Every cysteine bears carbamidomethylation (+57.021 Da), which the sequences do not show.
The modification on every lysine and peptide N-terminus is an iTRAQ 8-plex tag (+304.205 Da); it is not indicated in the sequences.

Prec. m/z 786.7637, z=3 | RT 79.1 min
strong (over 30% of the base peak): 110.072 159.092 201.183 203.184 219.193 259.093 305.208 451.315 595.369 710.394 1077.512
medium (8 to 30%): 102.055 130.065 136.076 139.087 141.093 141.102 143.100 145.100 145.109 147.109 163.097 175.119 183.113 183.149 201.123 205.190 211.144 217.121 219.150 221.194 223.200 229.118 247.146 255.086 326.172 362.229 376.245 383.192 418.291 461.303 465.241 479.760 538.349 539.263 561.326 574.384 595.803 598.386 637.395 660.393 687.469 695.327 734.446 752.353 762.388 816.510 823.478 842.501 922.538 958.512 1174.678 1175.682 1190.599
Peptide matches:
1. CTEGPIDLVFVIDGSK: 0.99
PTMs: only the fixed ones
Formula: C91[13C]14H172N24[15N]2O32S
Calculated monoisotopic mass: 2357.2762 Da
Precursor mass error: -2.9 ppm
Intensity explained: 30%
Backbone bonds with an ion: 11 of 15
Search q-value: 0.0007
Ions assigned: {"102.06": "E immonium", "305.21": "whole tag", "326.17": "int PID", "383.19": "int GPID", "451.32": "y1+", "465.24": "b1+", "538.35": "y2+", "595.37": "y3+", "695.33": "b3+", "710.39": "y4+", "752.35": "b4+", "823.48": "y5+", "922.54": "y6+", "1077.51": "b7+", "1190.60": "b8+"}

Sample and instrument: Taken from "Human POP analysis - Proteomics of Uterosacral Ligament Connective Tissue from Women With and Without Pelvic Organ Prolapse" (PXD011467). Organism(s): Homo sapiens. Sample conditions: material: uterosacral ligament connective tissue. Enzyme used for proteolysis: trypsin. The peptides were measured on Q Exactive.